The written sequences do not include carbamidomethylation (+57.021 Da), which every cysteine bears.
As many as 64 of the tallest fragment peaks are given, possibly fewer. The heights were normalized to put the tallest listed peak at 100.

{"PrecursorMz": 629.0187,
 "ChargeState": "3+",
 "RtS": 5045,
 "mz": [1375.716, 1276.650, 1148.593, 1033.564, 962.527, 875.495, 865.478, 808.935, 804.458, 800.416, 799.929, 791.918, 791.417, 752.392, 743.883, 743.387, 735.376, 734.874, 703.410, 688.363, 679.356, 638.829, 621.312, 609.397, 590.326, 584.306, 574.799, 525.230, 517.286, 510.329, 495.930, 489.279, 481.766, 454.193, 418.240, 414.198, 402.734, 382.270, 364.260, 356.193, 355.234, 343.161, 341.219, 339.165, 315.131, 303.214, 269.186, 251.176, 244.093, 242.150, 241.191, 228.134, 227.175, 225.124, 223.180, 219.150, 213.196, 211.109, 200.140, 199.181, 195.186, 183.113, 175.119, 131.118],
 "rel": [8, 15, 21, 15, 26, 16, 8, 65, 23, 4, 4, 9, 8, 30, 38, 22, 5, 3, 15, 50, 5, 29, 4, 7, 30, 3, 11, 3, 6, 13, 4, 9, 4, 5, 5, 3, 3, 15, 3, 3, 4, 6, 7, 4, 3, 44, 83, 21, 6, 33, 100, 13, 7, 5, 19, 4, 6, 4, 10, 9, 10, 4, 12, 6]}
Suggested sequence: [Acetyl]-LLLQVQDASATITADKR, leaning, 80%
Annotated peaks: 175.119 [y1] | 199.181 [internal LL-CO] | 200.140 [internal QV-CO] | 227.175 [internal LL] | 228.134 [internal QV] | 241.191 [a2] | 242.150 [internal LQ] | 244.093 [internal QD] | 251.176 [b2-H2O] | 269.186 [b2] | 303.214 [y2] | 315.131 [internal QDA] | 341.219 [internal LQV] | 343.161 [internal VQD] | 355.234 [internal LLQ] | 356.193 [internal QVQ] | 364.260 [b3-H2O] | 382.270 [b3] | 402.734 [y7++] | 414.198 [internal VQDA] | 418.240 [y3] | 481.766 [y9++] | 489.279 [y4] | 510.329 [b4] | 517.286 [y10++] | 574.799 [y11++] | 590.326 [y5] | 609.397 [b5] | 638.829 [y12++] | 679.356 [y13-H2O++] | 688.363 [y13++] | 703.410 [y6] | 743.387 [y14-H2O++] | 743.883 [y14-NH3++] | 752.392 [y14++] | 799.929 [y15-H2O++] | 800.416 [y15-NH3++] | 804.458 [y7] | 808.935 [y15++] | 865.478 [y16++] | 875.495 [y8] | 962.527 [y9] | 1033.564 [y10] | 1148.593 [y11] | 1276.650 [y12] | 1375.716 [y13]

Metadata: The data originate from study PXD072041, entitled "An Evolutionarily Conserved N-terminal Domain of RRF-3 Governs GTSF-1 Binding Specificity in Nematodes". The study's record names Caenorhabditis briggsae and Pristionchus pacificus. The sample: material: whole animals (gravid adults); genotype: wild type; treatment: IgG control (rabbit IgG); time: adult; extract: immunoprecipitation. The protein sample was treated with trypsin for digestion. The instrument was Q Exactive Plus, and the fragmentation method was HCD.